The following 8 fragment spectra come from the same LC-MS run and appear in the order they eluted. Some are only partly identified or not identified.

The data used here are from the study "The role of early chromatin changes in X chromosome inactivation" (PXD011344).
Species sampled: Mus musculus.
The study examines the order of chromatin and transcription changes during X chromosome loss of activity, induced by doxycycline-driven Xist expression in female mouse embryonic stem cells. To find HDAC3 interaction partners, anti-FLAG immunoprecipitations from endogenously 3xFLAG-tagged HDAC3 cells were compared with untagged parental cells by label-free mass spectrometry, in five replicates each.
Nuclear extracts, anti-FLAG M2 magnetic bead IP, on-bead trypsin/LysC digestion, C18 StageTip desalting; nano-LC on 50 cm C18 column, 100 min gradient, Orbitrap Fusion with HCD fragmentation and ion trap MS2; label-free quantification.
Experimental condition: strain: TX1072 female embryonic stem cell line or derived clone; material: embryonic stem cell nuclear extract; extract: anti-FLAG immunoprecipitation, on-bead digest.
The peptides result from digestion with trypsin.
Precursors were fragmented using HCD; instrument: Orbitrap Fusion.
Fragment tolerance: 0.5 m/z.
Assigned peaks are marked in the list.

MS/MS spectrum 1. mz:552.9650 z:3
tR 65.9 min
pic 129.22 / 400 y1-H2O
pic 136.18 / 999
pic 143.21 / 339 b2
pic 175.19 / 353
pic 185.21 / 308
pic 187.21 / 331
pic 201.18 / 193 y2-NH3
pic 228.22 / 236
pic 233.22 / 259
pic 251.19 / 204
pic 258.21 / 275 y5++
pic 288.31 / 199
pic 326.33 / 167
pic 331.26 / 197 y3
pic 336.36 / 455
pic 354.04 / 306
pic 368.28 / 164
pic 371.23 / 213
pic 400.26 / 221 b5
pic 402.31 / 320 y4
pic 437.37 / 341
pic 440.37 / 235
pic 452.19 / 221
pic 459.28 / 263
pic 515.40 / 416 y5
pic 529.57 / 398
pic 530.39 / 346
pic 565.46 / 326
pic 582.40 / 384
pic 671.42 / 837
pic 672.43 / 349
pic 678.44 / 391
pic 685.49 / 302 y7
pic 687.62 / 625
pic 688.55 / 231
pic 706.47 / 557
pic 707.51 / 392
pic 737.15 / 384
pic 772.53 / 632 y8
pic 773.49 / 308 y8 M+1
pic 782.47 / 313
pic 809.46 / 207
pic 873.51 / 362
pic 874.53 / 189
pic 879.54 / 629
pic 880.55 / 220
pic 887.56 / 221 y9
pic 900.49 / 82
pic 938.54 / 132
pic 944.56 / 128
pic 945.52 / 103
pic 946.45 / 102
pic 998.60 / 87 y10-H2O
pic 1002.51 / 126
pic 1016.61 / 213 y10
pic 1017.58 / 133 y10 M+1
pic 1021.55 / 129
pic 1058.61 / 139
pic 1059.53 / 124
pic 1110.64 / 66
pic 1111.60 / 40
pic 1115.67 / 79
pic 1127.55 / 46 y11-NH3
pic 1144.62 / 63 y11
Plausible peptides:
1. AAAGELQEDSGLLALAK, probability 90%
Mass error: +0.1 ppm | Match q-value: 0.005

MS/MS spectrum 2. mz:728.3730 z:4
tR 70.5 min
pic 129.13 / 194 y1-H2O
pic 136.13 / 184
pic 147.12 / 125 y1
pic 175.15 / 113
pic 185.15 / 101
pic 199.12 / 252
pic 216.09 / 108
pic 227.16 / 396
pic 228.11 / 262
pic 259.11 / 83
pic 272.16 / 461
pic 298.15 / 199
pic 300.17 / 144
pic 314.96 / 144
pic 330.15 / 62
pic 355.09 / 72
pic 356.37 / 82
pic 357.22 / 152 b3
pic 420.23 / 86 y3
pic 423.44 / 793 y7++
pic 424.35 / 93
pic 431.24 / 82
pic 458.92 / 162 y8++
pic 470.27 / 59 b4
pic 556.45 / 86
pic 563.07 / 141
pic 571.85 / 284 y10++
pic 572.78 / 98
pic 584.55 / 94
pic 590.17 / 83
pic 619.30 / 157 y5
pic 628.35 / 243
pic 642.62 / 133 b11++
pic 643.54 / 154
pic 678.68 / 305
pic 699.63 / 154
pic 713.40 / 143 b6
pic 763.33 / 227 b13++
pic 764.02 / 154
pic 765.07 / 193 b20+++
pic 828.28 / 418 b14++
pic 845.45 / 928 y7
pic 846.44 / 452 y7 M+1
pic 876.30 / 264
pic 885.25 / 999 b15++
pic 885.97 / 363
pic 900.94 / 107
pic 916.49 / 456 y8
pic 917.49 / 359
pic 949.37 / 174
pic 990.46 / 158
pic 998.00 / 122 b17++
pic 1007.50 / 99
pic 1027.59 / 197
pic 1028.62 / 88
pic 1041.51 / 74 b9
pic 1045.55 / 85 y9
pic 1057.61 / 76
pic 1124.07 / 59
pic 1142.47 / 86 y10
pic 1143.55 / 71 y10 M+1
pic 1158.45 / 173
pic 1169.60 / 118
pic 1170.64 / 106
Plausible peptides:
1. VQELKDKLSELLEENPEAPEAQSWK, probability 99%
Mass error: -1.0 ppm | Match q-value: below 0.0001

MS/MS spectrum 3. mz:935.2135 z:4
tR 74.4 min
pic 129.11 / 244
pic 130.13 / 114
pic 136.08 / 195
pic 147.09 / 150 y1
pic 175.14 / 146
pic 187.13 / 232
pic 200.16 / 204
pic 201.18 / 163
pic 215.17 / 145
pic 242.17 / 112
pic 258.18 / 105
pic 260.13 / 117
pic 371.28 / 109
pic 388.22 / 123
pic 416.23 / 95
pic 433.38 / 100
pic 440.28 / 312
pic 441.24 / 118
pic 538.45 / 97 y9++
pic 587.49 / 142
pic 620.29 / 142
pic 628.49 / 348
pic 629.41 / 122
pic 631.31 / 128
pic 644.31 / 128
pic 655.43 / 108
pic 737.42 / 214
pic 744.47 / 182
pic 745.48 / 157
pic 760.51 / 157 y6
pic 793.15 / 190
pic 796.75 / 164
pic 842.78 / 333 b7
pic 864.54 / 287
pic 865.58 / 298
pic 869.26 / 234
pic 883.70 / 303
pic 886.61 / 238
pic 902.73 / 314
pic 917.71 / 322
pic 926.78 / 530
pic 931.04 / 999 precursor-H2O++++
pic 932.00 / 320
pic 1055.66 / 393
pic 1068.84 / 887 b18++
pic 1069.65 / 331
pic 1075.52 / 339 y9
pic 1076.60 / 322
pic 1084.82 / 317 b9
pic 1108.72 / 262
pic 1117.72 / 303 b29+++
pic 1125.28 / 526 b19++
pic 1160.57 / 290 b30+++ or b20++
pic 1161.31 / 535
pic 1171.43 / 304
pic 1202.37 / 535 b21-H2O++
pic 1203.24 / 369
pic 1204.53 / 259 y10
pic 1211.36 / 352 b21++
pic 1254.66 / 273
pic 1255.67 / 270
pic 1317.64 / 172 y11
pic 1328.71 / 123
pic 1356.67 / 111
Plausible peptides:
1. NISEIRELENIEEHQSVDIATLEDEAEENKIK, probability 99%
Mass error: -0.8 ppm | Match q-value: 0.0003

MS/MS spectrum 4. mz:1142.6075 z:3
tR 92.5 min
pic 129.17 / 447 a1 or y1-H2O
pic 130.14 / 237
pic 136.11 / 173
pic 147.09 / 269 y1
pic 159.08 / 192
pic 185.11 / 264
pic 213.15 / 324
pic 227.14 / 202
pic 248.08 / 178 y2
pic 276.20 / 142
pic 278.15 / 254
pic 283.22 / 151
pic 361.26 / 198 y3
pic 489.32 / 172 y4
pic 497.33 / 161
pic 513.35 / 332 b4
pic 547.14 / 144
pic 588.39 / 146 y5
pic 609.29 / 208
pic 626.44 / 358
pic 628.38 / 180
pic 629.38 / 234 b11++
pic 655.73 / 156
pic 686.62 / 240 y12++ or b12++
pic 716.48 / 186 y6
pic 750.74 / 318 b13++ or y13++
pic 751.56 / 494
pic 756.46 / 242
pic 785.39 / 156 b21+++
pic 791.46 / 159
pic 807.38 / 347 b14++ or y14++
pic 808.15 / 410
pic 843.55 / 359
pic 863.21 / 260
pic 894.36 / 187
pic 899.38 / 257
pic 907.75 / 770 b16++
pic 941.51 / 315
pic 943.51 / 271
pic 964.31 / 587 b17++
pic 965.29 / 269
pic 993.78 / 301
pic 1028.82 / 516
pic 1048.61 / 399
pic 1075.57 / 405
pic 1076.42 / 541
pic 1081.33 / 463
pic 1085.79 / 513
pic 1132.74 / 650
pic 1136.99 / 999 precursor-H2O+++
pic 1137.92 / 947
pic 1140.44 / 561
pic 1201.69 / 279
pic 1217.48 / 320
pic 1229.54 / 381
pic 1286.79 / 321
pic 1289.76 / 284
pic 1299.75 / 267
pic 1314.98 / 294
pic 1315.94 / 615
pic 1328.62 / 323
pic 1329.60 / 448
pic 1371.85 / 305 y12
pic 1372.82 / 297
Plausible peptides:
1. RKLDGETTDLQDQIAELQAQVDELKVQLTK, probability 90%
Mass error: -1.2 ppm | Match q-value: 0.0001

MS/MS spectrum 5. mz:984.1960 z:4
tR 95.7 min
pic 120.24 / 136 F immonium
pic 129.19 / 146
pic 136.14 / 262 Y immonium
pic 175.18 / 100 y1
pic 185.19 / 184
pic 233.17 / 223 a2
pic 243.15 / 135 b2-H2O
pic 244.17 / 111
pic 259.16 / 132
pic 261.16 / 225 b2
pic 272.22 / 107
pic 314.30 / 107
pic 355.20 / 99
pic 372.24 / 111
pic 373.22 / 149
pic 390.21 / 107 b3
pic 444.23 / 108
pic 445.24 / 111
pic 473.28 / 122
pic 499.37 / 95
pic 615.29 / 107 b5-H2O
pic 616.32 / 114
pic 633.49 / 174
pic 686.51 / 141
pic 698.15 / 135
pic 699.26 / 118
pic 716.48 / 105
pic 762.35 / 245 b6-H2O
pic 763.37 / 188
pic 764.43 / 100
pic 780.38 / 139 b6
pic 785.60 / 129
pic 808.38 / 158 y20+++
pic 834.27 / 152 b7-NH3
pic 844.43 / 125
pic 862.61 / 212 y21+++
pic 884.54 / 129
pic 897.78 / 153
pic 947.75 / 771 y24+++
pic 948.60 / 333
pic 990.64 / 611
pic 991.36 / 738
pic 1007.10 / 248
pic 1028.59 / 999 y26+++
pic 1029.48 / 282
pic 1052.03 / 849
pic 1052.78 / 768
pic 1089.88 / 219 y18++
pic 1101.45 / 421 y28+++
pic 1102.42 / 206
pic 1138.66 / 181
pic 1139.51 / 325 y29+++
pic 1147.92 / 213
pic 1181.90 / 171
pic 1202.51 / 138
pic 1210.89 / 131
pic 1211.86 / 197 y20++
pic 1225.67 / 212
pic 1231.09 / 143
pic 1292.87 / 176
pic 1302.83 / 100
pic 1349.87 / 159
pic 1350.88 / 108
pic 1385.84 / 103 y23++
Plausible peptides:
1. EMEENFALEAANYEDTIGRLQDEIQNM(ox)KEEMAR, probability 75%
2. EMEENFALEAANYEDTIGRLQDEIQNMKEEM(ox)AR, probability 15%

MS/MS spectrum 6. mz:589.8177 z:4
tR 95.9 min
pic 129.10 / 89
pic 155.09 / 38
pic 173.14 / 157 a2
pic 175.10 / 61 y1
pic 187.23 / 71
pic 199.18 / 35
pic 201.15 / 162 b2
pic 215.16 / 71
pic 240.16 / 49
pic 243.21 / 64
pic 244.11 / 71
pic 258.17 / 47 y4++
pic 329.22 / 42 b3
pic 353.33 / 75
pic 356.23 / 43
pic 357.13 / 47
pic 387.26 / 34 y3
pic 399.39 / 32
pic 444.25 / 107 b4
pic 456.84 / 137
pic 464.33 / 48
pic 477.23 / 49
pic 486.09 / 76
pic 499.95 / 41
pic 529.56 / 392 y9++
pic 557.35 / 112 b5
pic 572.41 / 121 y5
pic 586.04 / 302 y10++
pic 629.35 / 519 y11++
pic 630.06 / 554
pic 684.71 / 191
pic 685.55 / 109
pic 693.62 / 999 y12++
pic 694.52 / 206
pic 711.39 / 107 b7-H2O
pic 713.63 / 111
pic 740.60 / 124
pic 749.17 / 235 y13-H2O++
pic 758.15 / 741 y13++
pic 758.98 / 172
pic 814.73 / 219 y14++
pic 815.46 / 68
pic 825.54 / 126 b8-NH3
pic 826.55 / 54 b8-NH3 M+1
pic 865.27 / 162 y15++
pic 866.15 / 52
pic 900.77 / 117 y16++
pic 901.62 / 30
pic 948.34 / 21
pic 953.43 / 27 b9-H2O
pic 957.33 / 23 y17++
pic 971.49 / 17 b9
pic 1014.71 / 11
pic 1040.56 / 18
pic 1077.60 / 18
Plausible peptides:
1. AEQDIATLEQSISRLEGQVLR, probability 99%
Mass error: +1.0 ppm | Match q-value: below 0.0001

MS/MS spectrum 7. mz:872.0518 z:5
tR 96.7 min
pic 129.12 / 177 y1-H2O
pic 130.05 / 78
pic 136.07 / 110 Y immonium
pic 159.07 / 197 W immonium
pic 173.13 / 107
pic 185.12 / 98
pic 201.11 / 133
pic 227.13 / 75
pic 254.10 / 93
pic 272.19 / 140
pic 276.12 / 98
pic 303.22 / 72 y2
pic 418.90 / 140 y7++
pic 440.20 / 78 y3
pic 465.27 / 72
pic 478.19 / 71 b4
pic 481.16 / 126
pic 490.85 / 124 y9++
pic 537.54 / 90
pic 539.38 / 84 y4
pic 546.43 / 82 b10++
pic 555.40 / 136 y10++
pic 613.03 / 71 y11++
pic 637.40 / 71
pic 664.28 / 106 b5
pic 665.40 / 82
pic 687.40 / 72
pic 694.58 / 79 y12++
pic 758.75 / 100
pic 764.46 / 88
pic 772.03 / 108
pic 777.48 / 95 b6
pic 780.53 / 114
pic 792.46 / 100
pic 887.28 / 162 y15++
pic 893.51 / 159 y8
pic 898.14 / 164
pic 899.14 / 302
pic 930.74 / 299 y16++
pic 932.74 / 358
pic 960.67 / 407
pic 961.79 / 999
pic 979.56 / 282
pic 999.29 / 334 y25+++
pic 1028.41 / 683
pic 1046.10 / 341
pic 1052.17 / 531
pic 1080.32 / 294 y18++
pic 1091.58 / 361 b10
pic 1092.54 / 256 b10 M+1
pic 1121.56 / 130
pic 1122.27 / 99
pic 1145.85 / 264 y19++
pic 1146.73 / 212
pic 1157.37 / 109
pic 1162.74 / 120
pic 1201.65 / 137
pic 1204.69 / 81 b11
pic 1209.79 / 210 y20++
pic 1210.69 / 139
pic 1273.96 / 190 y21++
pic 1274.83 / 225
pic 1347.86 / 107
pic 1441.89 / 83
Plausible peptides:
1. KYSVWIGGSILASLSTFQQMWISKQEYDESGPSIVHRK, probability 99%
Mass error: +4.1 ppm | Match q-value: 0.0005

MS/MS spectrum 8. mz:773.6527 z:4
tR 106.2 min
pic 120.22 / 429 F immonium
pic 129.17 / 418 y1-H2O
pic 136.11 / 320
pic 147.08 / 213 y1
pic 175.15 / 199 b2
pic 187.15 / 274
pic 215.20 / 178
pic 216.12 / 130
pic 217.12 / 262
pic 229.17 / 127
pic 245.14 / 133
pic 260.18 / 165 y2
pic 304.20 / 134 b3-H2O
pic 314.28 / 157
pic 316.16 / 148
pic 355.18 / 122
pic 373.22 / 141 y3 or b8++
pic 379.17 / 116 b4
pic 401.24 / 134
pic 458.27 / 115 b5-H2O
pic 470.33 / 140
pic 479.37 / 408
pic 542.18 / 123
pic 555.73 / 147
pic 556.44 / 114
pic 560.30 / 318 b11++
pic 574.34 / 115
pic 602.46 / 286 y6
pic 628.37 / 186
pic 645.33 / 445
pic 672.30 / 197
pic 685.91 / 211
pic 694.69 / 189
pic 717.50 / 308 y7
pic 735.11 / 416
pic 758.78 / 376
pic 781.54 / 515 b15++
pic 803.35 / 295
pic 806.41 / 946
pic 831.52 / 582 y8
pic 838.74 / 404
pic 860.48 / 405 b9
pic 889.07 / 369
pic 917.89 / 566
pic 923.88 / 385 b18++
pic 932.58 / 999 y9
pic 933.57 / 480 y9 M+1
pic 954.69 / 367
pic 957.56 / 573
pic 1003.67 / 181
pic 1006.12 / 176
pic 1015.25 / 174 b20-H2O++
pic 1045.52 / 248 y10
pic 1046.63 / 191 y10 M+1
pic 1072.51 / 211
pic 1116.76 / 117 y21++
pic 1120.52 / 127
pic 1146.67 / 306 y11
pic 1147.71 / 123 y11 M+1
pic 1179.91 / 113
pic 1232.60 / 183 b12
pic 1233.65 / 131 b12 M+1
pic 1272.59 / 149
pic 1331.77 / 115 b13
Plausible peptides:
1. SSFGPVGLDKMLVDDIGDVTITNDGATILK, probability 99%
Mass error: +0.7 ppm | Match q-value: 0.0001